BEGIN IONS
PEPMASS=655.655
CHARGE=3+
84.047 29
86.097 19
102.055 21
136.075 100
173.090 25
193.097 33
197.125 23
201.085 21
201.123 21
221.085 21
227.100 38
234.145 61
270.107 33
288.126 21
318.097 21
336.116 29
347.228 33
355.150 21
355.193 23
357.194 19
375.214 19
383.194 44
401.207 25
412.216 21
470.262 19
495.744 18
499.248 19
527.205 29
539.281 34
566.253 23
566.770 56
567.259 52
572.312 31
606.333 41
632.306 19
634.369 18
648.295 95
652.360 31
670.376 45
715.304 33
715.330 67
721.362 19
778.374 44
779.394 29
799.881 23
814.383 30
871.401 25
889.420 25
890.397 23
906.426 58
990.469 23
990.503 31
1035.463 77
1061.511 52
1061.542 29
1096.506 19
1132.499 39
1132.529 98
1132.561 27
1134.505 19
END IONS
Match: AESLIGVYPEQGDC[Carbamidomethyl]VISK
Confidence: confident
Also possible: none found
Modifications: carbamidomethylation on C14; Elemental formula: C85H137N21O30S; Calculated mass: 1963.9561 Da; Matched intensity: 49%; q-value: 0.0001; Species: Homo sapiens; Measured neutral mass: 1963.943 Da
Peak annotations:
ion	m/z
y2 +SK	234.145
y3 +I	347.228
y5 +C[Carbamidomethyl]V	606.333
y6 +D	721.362
y7 +G	778.374
y8 +Q	906.426
y9 +E	1035.463
y10 +P	1132.529
y10++	566.770
y11++ +Y	648.295
b2 +AE	201.085
b4 +SL	401.207
b7 +IGV	670.376
y8-NH3	889.420
b3-H2O	270.107
b4-H2O	383.194
b7-H2O	652.360
a2	173.090
int SL	201.123
imm(L/I)	86.097
imm(E)	102.055
imm(Y)	136.075

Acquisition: Origin (species): Homo sapiens. Tryptic digest of 4 µg cell lysate injected directly onto a 2 m, 100 µm i.d. monolithic silica C18 capillary column; 8 h gradient at 500 nL/min; TripleTOF 5600. The sample: strain: 201B7 induced pluripotent stem cell line (passage 32); material: cell lysate tryptic digest. The proteins had been digested by trypsin. The measurements were made on TripleTOF 5600.